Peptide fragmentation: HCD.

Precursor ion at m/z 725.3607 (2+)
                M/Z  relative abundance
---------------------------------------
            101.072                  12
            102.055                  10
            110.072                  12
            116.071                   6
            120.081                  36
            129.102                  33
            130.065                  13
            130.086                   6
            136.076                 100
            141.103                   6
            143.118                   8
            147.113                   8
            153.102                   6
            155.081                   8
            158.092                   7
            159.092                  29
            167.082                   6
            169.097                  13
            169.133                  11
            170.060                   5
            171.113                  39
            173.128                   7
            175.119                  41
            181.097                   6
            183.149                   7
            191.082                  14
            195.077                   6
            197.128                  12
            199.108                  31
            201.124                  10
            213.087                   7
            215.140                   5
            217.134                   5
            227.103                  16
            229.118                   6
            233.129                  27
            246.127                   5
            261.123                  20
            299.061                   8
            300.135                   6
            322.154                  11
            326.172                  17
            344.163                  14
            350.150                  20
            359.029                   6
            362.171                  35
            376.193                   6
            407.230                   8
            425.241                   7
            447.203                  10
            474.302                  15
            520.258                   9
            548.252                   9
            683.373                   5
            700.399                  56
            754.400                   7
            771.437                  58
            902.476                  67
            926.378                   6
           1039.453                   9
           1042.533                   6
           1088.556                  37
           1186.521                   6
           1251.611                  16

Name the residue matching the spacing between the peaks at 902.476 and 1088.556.
Taking the difference yields 186.080, in agreement with tryptophan (W), residue mass 186.079.

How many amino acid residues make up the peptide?
It contains 12 residues.

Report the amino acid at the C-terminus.
Arginine (R).

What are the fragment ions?
175.119,y1 +R
474.302,y4 +VVT
700.399,y6 +PE
771.437,y7 +A
902.476,y8 +M
1088.556,y9 +W
1251.611,y10 +Y
199.108,b2 +TP
362.171,b3 +Y
548.252,b4 +W
158.092,y1-NH3
683.373,y6-NH3
181.097,b2-H2O
344.163,b3-H2O
171.113,a2
520.258,a4
141.103,internal AP-CO
169.097,internal AP
173.128,internal VT-CO
201.124,internal VT
227.103,internal PE
229.118,internal EV
233.129,internal PY-CO
261.123,internal PY
300.135,internal MAP
322.154,internal YW-CO
326.172,internal PEV
350.150,internal YW
425.241,internal PEVV
447.203,internal PYW
102.055,E immonium
136.076,Y immonium
159.092,W immonium

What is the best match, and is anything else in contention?
TPYWMAPEVVTR
Match probability: 99%

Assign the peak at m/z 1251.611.
For m/z 1251.611, the assignment is y10: the last 10 residues (YWMAPEVVTR), charge 1+.

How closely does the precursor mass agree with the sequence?
The expected m/z is 725.3634, making the error -3.7 ppm.

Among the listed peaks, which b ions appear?
b2, b3 and b4.

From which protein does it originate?
Serine/threonine-protein kinase PAK 1 (PAK1, Q13153), residues 427 to 438; the same sequence is also encoded elsewhere (other genes: 2).